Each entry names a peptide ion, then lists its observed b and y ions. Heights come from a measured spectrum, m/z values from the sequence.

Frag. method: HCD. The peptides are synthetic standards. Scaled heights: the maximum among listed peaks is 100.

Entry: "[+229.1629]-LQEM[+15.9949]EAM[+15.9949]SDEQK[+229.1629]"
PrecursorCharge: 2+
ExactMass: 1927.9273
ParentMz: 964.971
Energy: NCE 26
mz: [343.254,376.276,471.313,504.334,600.355,633.377,835.436,876.433,947.471,1053.508,1296.565]
RelativeIntensity: [40,20,20,40,40,100,20,20,20,20,40]
ann: ["b(1)+","y(1)+","b(2)+","y(2)+","b(3)+","y(3)+","y(5)+","b(5)+","b(6)+","y(7)+","b(9)+"]

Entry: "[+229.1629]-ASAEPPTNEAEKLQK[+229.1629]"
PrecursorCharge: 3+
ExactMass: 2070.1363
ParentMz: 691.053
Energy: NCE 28
mz: [376.276,504.334,588.319,617.418,685.372,742.420]
RelativeIntensity: [33,67,100,67,100,33]
ann: ["y(1)+","y(2)+","b(4)+","y(3)+","b(5)+","y(11)++"]

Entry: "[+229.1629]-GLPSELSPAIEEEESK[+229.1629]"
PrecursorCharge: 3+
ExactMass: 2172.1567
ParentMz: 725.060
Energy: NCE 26
mz: [376.276,463.308,592.350,630.830,713.403,721.393,826.487,850.436,913.519,979.478,1081.609,1194.693]
RelativeIntensity: [57,57,57,57,29,43,29,29,100,43,29,29]
ann: ["y(1)+","y(2)+","y(3)+","y(9)++","b(5)+","y(4)+","b(6)+","y(5)+","b(7)+","y(6)+","b(9)+","b(10)+"]

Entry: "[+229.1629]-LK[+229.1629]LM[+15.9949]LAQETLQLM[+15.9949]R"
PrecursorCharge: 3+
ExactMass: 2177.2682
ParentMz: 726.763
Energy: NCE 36
mz: [175.119,343.254,350.760,407.302,480.819,537.362,563.297,572.880,636.909,676.381,701.431,751.954,777.429,808.497,813.596,872.526,906.471,1034.530,1105.567]
RelativeIntensity: [88,38,62,88,100,50,12,62,50,12,62,62,25,25,12,38,12,25,25]
ann: ["y(1)+","b(1)+","b(2)++","b(3)++","b(4)++","b(5)++","y(4)+","b(6)++","b(7)++","y(5)+","b(8)++","b(9)++","y(6)+","b(10)++","b(3)+","b(11)++","y(7)+","y(8)+","y(9)+"]

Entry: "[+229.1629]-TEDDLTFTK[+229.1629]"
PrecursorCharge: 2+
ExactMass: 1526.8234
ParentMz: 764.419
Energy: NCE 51
mz: [331.218,376.276,460.260,477.323,575.287,624.392,690.314,725.440,803.398,904.446]
RelativeIntensity: [32,19,22,10,48,4,100,2,7,1]
ann: ["b(1)+","y(1)+","b(2)+","y(2)+","b(3)+","y(3)+","b(4)+","y(4)+","b(5)+","b(6)+"]

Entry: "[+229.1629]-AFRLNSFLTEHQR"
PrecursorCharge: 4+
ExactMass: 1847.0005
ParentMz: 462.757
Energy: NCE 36
mz: [175.119,220.622,301.207,302.692,303.178,335.667,416.256,440.236,448.276,459.772,533.306,569.279,589.848,640.372,670.327,704.893,783.411,918.536,1065.604]
RelativeIntensity: [100,33,9,7,46,5,24,72,11,94,83,37,35,21,49,11,8,7,10]
ann: ["y(1)+","y(3)++","b(1)+","b(3)++","y(2)+","y(5)++","b(5)++","y(3)+","b(2)+","b(6)++","b(7)++","y(4)+","b(8)++","b(9)++","y(5)+","b(10)++","y(6)+","b(6)+","b(7)+"]